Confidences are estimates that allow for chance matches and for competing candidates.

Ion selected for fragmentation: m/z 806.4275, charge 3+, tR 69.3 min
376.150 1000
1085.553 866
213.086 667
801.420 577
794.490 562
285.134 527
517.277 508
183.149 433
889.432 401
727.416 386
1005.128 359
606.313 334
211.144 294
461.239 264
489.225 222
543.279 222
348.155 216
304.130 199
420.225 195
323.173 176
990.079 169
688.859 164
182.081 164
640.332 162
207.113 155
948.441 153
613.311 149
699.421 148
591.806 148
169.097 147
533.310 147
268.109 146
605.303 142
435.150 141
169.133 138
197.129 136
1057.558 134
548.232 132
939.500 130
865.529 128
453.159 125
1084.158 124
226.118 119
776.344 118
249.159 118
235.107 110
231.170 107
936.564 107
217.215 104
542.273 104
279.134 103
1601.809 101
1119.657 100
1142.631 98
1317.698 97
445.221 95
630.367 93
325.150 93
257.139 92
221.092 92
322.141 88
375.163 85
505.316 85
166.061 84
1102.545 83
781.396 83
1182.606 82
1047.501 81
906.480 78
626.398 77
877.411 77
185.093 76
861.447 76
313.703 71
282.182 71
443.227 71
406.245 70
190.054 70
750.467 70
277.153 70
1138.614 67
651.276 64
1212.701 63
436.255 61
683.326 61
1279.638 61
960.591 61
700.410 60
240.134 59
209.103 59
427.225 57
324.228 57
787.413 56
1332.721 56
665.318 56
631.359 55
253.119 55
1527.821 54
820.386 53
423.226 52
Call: FHPEGAHLPVPPPPQPIPDYIV
ID confidence: 0.90
Molecular formula: C117H169N27O29
Monoisotopic mass: 2416.2580 Da
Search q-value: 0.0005
Ion assignments: 231.170 [y2], 606.313 [y5], 1138.614 [y10], 1332.721 [y12], 285.134 [b2], 776.344 [b7], 889.432 [b8], 445.221 [b8++], 1085.553 [b10], 543.279 [b10++], 1182.606 [b11], 591.806 [b11++], 640.332 [b12++], 688.859 [b13++], 1601.809 [b15], 801.420 [b15++], 906.480 [b17++], 257.139 [a2], 1057.558 [a10], 323.173 [int PPQ], 376.150 [int PDY], 420.225 [int PPPQ], 423.226 [int PIPD], 436.255 [int PQPI], 517.277 [int PPPPQ], 533.310 [int PPQPI], 605.303 [int PEGAHL]

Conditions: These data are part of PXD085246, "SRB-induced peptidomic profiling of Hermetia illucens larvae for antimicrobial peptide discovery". Material from Hermetia illucens was analysed. Experimental condition: material: whole larvae; time: fifth-instar larvae, 24 h after challenge; treatment: untreated control; extract: 8 M urea lysate, ultrafiltration filtrate (peptides). Peptides analyzed as is, no protease digest. Spectra were recorded on Q Exactive HF-X using HCD fragmentation.